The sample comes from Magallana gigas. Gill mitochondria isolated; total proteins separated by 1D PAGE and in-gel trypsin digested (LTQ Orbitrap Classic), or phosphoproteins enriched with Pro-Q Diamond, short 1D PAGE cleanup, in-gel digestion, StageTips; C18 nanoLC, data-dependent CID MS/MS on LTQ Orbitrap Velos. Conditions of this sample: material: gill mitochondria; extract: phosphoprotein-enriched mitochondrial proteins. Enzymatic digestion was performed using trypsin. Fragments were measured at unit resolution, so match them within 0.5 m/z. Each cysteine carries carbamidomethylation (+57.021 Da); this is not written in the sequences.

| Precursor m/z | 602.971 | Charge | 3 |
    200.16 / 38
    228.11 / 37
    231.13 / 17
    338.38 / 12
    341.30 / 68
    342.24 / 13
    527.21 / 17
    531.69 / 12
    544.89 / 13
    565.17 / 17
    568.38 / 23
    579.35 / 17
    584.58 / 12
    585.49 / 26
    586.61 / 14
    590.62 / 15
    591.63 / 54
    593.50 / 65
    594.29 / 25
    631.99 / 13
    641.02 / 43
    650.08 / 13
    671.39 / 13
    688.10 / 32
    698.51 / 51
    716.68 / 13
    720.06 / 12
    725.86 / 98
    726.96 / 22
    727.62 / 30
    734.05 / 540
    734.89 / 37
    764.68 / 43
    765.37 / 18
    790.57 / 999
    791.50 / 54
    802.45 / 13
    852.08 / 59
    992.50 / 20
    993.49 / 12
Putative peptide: NLIADEHPESDQIAVR
Reliability: fairly high
Chemical formula: C76H123N23O28
Intensity explained: 68%
Bonds covered: 4 of 15
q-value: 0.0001
Measured neutral mass: 1805.891 Da
Residues the ladder does not order: N1-L2, E6-R16
Marked peaks:
- 790.57: y14²⁺
- 734.05: y13²⁺
- 341.30: b3
- 698.51: y12²⁺
- 641.02: y11²⁺
- 200.16: a2
- 228.11: b2
- 568.38: y5-H2O